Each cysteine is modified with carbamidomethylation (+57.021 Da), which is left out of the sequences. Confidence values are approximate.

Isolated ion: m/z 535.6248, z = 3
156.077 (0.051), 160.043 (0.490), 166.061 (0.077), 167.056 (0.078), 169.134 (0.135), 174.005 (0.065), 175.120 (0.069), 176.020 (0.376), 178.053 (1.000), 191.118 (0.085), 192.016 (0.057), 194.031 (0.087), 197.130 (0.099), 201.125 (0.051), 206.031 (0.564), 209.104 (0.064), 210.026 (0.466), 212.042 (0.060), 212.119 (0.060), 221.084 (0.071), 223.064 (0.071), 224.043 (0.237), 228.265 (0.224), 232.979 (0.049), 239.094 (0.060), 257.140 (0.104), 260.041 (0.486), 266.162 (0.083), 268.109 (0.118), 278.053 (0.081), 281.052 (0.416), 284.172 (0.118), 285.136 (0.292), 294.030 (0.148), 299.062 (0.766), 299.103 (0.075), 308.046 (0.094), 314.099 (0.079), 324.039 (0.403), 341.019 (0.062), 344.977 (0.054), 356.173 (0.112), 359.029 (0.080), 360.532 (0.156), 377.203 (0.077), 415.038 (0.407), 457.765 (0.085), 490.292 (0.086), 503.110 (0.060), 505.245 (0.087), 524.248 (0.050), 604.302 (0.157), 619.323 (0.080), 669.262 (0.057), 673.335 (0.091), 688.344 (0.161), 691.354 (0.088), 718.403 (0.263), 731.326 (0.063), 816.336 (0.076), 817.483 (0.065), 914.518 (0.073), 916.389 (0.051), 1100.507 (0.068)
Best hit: KMGSTVSPVVELTEK (probable, 90%)
Molecular formula: C69H121N17O24S; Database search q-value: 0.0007
Matched peaks:
m/z 718.40: y6
m/z 604.30: b6
m/z 673.34: b7-H2O
m/z 691.35: b7
m/z 505.25: b5
m/z 490.29: y4
m/z 457.77: y8²⁺
m/z 619.32: y5
m/z 377.20: y3
m/z 914.52: y8

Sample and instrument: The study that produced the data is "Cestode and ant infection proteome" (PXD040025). The biological material was derived from Temnothorax nylanderi. Digested with trypsin. Note that the data were acquired on Q Exactive HF with HCD fragmentation.